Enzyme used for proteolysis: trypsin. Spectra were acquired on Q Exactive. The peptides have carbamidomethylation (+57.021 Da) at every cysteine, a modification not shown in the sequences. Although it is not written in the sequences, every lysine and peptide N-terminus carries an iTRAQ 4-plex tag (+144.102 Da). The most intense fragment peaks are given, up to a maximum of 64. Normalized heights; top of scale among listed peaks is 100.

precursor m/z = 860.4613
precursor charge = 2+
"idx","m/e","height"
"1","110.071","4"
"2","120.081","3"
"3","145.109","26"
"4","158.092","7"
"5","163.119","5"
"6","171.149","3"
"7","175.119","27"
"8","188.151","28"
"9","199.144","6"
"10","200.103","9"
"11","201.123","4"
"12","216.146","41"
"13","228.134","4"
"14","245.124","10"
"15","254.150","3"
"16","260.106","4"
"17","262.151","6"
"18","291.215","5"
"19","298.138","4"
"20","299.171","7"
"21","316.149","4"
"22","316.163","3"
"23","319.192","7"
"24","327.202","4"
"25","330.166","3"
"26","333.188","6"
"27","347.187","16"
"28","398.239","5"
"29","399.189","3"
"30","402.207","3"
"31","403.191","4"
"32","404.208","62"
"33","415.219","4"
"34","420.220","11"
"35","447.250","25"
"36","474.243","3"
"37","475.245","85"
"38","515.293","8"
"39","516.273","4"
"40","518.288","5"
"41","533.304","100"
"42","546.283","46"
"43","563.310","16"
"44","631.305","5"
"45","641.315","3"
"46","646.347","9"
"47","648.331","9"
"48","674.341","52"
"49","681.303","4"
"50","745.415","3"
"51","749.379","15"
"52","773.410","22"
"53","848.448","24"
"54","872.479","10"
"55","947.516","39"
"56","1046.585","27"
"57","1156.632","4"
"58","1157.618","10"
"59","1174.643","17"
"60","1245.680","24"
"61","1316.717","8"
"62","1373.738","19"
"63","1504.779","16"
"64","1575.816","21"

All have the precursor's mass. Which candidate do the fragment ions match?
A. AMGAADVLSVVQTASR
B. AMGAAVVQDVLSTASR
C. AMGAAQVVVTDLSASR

C
Matches among the b and y ions: 13 for A, 15 for B and 23 for C.

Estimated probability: 99%
Fragment ions: 145.109 (intact tag); 158.092 (y1-NH3); 171.149 (int VV-CO); 175.119 (y1); 188.151 (a1); 199.144 (int VV); 200.103 (int AQ); 201.123 (int VT); 216.146 (b1); 228.134 (int QV); 245.124 (y2-NH3); 260.106 (int MGA); 262.151 (y2); 298.138 (int VTD-H2O); 299.171 (int AQV); 316.149 (int VTD); 316.163 (y3-NH3); 319.192 (a2); 327.202 (int QVV); 330.166 (int TDL); 333.188 (y3); 347.187 (b2); 398.239 (int AQVV); 402.207 (y4-H2O); 403.191 (y4-NH3); 404.208 (b3); 415.219 (int VVTD); 420.220 (y4); 447.250 (a4); 475.245 (b4); 515.293 (y5-H2O); 516.273 (y5-NH3); 518.288 (a5); 533.304 (y5); 546.283 (b5); 631.305 (y6-NH3); 646.347 (a6); 648.331 (y6); 674.341 (b6); 745.415 (a7); 749.379 (y7); 773.410 (b7); 848.448 (y8); 872.479 (b8); 947.516 (y9); 1046.585 (y10); 1156.632 (y11-H2O); 1157.618 (y11-NH3); 1174.643 (y11); 1245.680 (y12); 1316.717 (y13); 1373.738 (y14); 1504.779 (y15)